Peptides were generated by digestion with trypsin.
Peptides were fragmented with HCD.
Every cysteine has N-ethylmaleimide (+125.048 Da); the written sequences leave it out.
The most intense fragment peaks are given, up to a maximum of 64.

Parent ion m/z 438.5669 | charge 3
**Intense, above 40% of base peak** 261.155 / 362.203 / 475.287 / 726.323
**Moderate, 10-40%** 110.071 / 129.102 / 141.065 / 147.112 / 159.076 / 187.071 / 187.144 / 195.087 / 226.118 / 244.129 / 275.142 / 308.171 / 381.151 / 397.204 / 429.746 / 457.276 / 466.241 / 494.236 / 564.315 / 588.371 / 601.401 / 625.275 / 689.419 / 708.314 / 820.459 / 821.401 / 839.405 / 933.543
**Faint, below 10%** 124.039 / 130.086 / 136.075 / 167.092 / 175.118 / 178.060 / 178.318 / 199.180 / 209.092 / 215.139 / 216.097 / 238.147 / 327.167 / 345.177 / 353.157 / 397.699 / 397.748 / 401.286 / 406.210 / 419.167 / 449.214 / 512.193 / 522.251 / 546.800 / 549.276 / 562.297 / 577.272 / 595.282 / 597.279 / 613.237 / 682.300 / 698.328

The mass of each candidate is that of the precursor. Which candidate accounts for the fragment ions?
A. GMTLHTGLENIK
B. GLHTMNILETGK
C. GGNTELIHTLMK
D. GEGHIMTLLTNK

Candidate D: GEGHIMTLLTNK. Matching the b and y ions to the spectrum gives 3 for A, 2 for B, 1 for C and 16 for D.

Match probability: 99%
Fragment assignments: 475.287 (y4); 362.203 (y3); 261.155 (y2); 726.323 (b7); 129.102 (y1-H2O); 708.314 (b7-H2O); 588.371 (y5); 195.087 (internal GH); 689.419 (y6); 159.076 (a2); 308.171 (internal GHI); 494.236 (b5); 147.112 (y1); 625.275 (b6); 457.276 (y4-H2O); 187.144 (internal TL-CO); 839.405 (b8); 381.151 (b4); 244.129 (y2-NH3); 933.543 (y8); 466.241 (a5); 821.401 (b8-H2O); 564.315 (y10++); 820.459 (y7); 187.071 (b2); 110.071 (H immonium); 167.092 (internal GH-CO); 215.139 (internal TL); 216.097 (a3); 698.328 (a7); 353.157 (a4); 130.086 (y1-NH3); 345.177 (y3-NH3); 238.147 (y4++); 597.279 (a6)